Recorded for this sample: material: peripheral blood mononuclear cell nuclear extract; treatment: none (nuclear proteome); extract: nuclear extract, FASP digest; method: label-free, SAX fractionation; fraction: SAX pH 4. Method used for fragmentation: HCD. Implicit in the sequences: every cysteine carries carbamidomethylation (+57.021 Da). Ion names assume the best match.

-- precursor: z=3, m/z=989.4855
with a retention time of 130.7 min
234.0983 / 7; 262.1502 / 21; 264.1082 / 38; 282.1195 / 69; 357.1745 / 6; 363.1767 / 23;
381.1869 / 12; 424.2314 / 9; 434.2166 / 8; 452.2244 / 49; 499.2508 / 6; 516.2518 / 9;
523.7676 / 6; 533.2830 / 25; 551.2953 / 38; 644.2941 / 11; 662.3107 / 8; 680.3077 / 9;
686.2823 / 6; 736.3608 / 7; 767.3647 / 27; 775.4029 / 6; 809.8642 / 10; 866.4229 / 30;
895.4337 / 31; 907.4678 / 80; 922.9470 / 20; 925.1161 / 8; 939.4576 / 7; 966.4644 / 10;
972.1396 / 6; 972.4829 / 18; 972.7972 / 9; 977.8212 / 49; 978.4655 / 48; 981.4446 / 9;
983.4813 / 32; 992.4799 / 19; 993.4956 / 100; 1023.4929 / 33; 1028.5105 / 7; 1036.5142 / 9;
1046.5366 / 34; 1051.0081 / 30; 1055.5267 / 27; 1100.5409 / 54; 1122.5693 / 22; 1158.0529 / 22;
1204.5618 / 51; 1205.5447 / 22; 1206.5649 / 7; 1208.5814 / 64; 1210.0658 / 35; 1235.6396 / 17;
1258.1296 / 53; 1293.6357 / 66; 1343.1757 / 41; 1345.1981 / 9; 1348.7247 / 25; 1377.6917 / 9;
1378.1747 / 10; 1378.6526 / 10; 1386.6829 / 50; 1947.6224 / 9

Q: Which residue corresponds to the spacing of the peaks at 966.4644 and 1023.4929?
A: The gap comes to 57.0285. The residue that fits is glycine (G), residue mass 57.0215.

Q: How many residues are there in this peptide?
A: It contains 28 residues.

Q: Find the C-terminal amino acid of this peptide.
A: R, that is, arginine.

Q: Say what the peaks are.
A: [(262.1502, "y2 +SR"), (895.4337, "y7"), (966.4644, "y8 +A"), (1023.4929, "y9 +G"), (1122.5693, "y10 +V"), (1235.6396, "y11 +L"), (1348.7247, "y12 +L"), (907.4678, "y16^2"), (993.4956, "y18^2 +GD"), (1051.0081, "y19^2 +N(+0.98)"), (1100.5409, "y20^2 +V"), (1158.0529, "y21^2 +D"), (1208.5814, "y22^2 +T"), (1258.1296, "y23^2 +V"), (1293.6357, "y24^2 +A"), (1343.1757, "y25^2 +V"), (1386.6829, "y26^2 +S"), (282.1195, "b3 +GHS"), (381.1869, "b4 +V"), (452.2244, "b5 +A"), (551.2953, "b6 +V"), (767.3647, "b8 +TD"), (809.8642, "b16^2"), (922.9470, "b18^2 +LL"), (972.4829, "b19^2 +V"), (1036.5142, "b21^2 +GA"), (1377.6917, "y26-H2O^2"), (1378.1747, "y26-NH3^2"), (264.1082, "b3-H2O"), (363.1767, "b4-H2O"), (434.2166, "b5-H2O"), (533.2830, "b6-H2O"), (992.4799, "b20-NH3^2"), (424.2314, "a5"), (983.4813, "precursor-H2O^3")]

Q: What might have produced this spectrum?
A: {"GHSVAVTDVN(+0.98)GDGRHDLLVGAPLYMESR": "99%"}

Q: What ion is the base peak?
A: The ion observed at m/z 993.4956 is y18^2. It represents the last 18 residues (GDGRHDLLVGAPLYMESR), charge 2+.

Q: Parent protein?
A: Integrin alpha-IIb (ITGA2B, P08514), residues 321 to 348.

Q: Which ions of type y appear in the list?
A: y2, y7, y8, y9, y10, y11, y12, y16, y18, y19, y20, y21, y22, y23, y24, y25 and y26.